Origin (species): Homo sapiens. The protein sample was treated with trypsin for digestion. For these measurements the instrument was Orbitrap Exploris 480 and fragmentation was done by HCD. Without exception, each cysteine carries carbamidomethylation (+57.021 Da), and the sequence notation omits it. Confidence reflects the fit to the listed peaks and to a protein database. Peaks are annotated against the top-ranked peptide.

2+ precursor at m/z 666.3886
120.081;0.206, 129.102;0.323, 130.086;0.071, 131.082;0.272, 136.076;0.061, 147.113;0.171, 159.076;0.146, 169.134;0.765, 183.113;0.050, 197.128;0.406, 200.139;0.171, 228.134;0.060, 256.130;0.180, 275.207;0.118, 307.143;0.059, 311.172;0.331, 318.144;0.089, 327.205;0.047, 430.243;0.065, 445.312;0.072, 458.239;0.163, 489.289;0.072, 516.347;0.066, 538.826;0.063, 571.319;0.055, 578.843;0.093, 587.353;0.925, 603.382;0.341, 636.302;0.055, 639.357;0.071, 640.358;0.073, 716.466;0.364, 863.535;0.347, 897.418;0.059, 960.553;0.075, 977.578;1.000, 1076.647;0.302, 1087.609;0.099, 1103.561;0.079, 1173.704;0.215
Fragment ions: 977.58 -> y9, 587.35 -> y11^2+, 169.13 -> internal PV-CO, 197.13 -> internal PV, 716.47 -> y7, 863.54 -> y8, 603.38 -> y6, 311.17 -> internal PVN, 129.10 -> y1-H2O, 1076.65 -> y10, 131.08 -> a2, 1173.70 -> y11, 120.08 -> Imm-F, 256.13 -> b3, 147.11 -> y1, 458.24 -> internal PVNF, 159.08 -> b2, 275.21 -> y2, 578.84 -> y11-NH3^2+, 960.55 -> y9-NH3, 445.31 -> y4, 489.29 -> y9^2+, 130.09 -> y1-NH3, 516.35 -> y5, 538.83 -> y10^2+, 228.13 -> a3, 571.32 -> internal PVNFI
Interpretation: SAPVNFISAGLKK
Estimated probability: 99%
Modified residues: none | Chemical formula: C61H102N16O17 | Calculated monoisotopic mass: 1330.7609 Da | Cleavages seen: 10 of 12 | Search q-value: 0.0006 | Species: Homo sapiens | Cleavage: one end was not made by the enzyme | Order taken from the database: S1-A2, G10-L11